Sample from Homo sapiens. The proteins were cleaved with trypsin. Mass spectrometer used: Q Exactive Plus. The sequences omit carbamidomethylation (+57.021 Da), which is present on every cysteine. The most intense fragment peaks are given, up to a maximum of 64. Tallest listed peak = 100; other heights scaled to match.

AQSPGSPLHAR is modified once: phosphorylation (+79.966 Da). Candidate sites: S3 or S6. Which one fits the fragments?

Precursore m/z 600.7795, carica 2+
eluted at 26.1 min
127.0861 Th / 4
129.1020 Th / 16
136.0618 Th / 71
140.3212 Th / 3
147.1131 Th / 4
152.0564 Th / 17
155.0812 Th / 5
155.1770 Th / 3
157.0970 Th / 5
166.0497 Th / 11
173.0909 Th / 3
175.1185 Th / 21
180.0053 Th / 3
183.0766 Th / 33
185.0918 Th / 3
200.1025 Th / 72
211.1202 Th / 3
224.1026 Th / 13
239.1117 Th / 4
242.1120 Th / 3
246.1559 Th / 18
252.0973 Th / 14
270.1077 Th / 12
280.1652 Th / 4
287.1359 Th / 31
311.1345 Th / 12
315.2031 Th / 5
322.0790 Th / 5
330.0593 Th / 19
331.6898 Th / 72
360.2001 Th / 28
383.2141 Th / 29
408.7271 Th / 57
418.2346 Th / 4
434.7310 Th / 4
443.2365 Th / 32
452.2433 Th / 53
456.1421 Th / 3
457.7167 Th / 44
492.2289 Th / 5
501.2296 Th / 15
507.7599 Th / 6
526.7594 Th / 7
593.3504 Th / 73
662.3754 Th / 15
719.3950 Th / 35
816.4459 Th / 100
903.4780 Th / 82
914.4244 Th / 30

The modified site is S6, giving AQSPGS[Phospho]PLHAR. It is S6, and not S3, that fits b3 at 287.1359, y8(2+) at 457.7167 and y8 at 914.4244.

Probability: 99%
Peak identities:
y8-98 816.4459
y9-98 903.4780
y5 593.3504
y6-98(2+) 331.6898
b2 200.1025
y8-98(2+) 408.7271
y9-98(2+) 452.2433
y8(2+) 457.7167
y7-98 719.3950
b2-17 183.0766
b3 287.1359
y8 914.4244
y3 383.2141
y7-98(2+) 360.2001
y1 175.1185
y2 246.1559
y9(2+) 501.2296
y6-98 662.3754
int. SPG-18 224.1026
b3-17 270.1077
y9-18(2+) 492.2289
int. PG 155.0812
int. SP-28 157.0970
int. PGS[Phospho] 322.0790
int. PG-28 127.0861
int. SP 185.0918
int. SPG 242.1120